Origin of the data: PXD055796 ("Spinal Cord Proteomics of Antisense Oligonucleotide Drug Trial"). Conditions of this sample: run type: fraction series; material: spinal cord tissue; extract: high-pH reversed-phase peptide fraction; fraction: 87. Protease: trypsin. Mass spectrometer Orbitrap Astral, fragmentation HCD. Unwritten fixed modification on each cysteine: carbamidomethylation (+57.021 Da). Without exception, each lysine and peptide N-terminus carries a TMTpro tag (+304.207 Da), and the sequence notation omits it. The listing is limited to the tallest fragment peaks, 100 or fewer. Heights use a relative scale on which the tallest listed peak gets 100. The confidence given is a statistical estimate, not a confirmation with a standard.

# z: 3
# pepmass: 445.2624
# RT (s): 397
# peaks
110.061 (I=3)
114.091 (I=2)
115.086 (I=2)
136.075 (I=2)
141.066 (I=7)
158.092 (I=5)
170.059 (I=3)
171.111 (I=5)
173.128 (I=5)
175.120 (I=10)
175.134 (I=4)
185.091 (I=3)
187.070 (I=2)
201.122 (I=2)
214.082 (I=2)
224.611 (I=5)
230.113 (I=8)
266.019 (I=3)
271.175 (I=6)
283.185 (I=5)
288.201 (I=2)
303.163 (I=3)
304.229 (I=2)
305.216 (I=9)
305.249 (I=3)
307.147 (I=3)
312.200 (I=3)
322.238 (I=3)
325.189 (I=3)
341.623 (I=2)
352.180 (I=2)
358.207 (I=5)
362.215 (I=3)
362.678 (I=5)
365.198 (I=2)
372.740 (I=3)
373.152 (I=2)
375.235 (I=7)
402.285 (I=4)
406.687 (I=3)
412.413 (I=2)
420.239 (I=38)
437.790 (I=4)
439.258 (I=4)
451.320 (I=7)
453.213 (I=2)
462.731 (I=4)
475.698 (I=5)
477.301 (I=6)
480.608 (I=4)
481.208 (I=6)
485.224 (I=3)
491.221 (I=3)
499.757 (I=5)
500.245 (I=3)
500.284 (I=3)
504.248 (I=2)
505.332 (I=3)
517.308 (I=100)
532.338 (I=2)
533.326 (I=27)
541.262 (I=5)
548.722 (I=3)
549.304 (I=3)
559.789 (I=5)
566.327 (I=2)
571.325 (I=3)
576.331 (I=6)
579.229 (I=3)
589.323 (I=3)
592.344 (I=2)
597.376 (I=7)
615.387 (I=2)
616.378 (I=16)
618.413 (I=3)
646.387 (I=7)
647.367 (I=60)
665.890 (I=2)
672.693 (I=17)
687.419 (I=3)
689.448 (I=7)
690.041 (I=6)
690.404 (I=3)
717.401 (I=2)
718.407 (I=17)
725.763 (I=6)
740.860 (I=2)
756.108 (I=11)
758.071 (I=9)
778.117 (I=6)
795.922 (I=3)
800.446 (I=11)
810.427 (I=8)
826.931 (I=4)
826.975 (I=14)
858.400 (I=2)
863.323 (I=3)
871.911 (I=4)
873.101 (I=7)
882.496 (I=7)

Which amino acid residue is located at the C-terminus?
R, that is, arginine.

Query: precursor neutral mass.
1332.765 Da = 3 × (m/z − 1.00728).

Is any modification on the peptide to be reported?
None to report.

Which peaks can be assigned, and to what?
ion	m/z
y1-NH3	158.092
internal-AV	171.111
internal-SL-CO	173.128
y1	175.120
internal-SL	201.122
internal-AAS	230.113
y2-NH3	271.175
y2	288.201
tag ion	305.216
y3-NH3	358.207
y3	375.235
b1	420.239
precursor-H2O+++	439.258
y5-NH3	500.284
a2	505.332
y5	517.308
b2	533.326
y6	616.378
b3	647.367
y7	687.419
b4	718.407
b5-NH3	800.446

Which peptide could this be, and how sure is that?
DINAVAASLR, 0.99

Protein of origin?
eIF5-mimic protein 2 (BZW1, Q7L1Q6), residues 198 to 207.

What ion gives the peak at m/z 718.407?
m/z 718.407 is labelled b4, which refers to the first 4 residues (DINA), charge 1+.

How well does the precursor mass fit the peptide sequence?
Expected m/z 445.2635; deviation -2.4 ppm.